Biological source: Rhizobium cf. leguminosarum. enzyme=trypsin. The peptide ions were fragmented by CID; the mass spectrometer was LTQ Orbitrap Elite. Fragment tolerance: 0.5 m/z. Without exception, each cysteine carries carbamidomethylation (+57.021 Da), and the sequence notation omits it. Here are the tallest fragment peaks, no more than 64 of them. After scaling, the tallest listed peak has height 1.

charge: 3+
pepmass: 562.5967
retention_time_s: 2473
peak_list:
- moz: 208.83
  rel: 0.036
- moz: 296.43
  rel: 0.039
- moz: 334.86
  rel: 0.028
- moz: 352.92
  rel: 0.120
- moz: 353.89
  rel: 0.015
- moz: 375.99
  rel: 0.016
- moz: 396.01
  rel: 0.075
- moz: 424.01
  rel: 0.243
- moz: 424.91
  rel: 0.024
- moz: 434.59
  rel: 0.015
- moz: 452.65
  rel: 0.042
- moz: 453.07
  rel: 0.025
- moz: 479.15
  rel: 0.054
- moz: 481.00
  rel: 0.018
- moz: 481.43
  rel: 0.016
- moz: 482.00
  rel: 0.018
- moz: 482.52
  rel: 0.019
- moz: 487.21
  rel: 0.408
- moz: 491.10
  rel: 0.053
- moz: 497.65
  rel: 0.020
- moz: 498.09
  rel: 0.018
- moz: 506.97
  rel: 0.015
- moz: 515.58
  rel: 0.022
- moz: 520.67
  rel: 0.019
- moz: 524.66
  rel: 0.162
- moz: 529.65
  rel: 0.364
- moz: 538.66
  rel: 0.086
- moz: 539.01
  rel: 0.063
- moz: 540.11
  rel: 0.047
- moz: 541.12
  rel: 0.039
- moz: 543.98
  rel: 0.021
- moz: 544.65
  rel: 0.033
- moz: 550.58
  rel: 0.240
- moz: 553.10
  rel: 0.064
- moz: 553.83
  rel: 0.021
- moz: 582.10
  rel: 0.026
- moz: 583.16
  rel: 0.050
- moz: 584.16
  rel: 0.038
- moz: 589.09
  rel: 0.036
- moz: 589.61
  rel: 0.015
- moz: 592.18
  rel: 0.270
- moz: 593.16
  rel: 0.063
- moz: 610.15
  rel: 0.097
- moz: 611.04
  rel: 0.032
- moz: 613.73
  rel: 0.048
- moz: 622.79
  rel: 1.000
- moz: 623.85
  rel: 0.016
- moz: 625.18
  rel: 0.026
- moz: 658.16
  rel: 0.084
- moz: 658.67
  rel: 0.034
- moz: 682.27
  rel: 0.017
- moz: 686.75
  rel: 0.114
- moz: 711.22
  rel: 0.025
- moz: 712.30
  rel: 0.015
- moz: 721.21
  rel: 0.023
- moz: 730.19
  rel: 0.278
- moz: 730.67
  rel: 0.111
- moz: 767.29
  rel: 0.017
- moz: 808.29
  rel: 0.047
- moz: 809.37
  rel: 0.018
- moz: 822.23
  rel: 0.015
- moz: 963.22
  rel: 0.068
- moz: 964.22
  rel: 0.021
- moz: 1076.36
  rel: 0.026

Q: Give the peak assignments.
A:
- y6+, 592.18
- y9++ +HDI, 479.15
- y10++ +T, 529.65
- y11++ +W, 622.79
- y12++ +A, 658.16
- y13++ +G, 686.75
- y14++ +S, 730.19
- y14+++, 487.21
- b6-H2O+, 610.15
- b7-H2O+, 711.22
- b10-H2O++, 538.66
- y6+ 13C, 593.16
- b6-H2O+ 13C, 611.04
- b7-H2O+ 13C, 712.30

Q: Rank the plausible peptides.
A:
1. EPSGAWTHDITDAASK (0.99)

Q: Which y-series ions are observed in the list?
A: y6, y9, y10, y11, y12, y13 and y14.

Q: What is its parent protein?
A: Thiamine pyrimidine synthase (B5P46_27505, A0A4Q1TKC3, Rhizobium leguminosarum), residues 308 to 323 (not unique: other genes encoding it, 14).

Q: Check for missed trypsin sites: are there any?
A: Missed cleavages: none.